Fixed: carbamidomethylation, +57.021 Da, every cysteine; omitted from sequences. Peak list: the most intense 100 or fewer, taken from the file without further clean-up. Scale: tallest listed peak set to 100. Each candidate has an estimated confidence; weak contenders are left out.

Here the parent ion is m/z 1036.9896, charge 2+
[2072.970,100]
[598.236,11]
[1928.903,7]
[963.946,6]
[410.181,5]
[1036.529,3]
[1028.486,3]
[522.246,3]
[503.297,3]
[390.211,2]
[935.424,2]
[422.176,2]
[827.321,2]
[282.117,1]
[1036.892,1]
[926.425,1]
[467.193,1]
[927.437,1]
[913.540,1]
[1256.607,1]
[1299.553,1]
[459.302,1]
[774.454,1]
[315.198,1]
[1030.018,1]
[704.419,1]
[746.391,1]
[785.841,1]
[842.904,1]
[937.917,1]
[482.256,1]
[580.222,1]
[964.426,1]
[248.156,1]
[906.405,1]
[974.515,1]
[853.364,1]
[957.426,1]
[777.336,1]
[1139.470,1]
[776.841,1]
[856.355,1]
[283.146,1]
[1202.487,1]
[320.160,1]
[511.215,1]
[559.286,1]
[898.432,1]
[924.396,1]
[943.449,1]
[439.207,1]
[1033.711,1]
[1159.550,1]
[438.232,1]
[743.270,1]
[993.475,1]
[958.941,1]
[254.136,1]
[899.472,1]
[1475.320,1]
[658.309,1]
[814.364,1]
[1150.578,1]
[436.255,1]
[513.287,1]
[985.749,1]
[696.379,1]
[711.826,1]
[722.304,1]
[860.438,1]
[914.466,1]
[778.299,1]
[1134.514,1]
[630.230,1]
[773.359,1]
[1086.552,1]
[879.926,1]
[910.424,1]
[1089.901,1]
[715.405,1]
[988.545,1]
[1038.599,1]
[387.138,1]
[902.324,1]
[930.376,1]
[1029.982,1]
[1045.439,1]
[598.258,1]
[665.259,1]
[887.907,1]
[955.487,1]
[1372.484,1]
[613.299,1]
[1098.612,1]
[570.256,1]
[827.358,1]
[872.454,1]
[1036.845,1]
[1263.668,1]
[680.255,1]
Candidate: SGHQGMPMGMADVATVLWGK, probability 99%
Modifications: none; Error: +0.2 ppm; Share of listed intensity explained: 71%; Protein's organism: Caulobacter vibrioides; Order taken from the database: P7-A11, D12-V13, A14-V16
Fragment assignments: b3 = 282.117, y3 = 390.211, b4 = 410.181, a5 = 439.207, b5 = 467.193, y4 = 503.297, b6-H2O = 580.222, b6 = 598.236, y7 = 774.454, b16-H2O 2+ = 776.841, b16 2+ = 785.841, y17-NH3 2+ = 887.907, b18-H2O 2+ = 926.425, b18 2+ = 935.424, b19 2+ = 963.946, y9 = 988.545, y19 2+ = 993.475, prec-NH3 2+ = 1028.486, b13 = 1299.553, y18 = 1928.903, prec = 2072.970

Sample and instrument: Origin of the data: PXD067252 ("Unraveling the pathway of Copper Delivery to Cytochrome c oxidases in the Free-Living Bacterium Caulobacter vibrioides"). Sample: Caulobacter vibrioides NA1000. Sample details: strain: NA1000; material: whole cells. The digest was prepared with trypsin. The instrument was timsTOF Pro.